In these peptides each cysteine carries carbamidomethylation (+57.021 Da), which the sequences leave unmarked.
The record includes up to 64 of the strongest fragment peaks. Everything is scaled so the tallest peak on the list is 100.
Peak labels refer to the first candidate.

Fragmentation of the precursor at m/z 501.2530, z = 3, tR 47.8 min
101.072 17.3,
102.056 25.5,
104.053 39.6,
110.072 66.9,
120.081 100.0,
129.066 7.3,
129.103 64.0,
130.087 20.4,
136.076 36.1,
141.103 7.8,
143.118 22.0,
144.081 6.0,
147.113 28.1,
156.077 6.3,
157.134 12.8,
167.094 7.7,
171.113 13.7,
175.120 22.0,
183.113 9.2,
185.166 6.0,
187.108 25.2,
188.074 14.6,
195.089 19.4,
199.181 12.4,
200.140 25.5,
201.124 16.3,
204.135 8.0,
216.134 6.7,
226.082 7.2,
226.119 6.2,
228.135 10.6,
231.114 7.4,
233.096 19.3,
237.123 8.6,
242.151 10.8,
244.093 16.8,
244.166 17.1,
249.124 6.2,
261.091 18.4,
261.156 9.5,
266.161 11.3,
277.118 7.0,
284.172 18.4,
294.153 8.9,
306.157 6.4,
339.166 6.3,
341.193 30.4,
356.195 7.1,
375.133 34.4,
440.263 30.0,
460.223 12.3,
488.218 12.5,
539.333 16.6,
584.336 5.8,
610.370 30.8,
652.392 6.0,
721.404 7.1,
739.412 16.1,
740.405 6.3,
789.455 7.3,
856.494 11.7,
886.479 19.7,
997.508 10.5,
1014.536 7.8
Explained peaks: 101.072 = imm. Q, 102.056 = imm. E, 104.053 = imm. M, 110.072 = imm. H, 120.081 = imm. F, 129.103 = y1-H2O, 130.087 = y1-NH3, 143.118 = internal AV-CO, 147.113 = y1, 167.094 = internal GH-CO, 171.113 = internal AV, 195.089 = internal GH, 200.140 = internal NI-CO, 228.135 = internal NI, 233.096 = a2, 242.151 = internal IQ, 244.093 = internal Q[Deamidated]N, 249.124 = internal FE-CO, 261.091 = b2, 266.161 = y2-H2O, 277.118 = internal FE, 284.172 = y2, 341.193 = y3, 356.195 = internal NIQ, 375.133 = b3, 440.263 = y4, 460.223 = a4, 488.218 = b4, 539.333 = y5, 610.370 = y6, 721.404 = y7-H2O, 739.412 = y7, 886.479 = y8, 997.508 = y9-NH3, 1014.536 = y9
Peptide: MQ[Deamidated]NIQFEAVVGHK [0.95]
Calculated mass: 1500.7395 Da
Mass error: -1.5 ppm
Bonds covered: 11 of 12
Source protein: 17-beta-hydroxysteroid dehydrogenase 13 (HSD17B13, Q7Z5P4)
Protein positions: 284-296
Protein's organism: Homo sapiens

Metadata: Biological source: Homo sapiens. Conditions of this sample: material: liver tissue; method: LC-MS/MS, Q Exactive HF. Proteins were cut into peptides with trypsin. Fragmentation was done with HCD.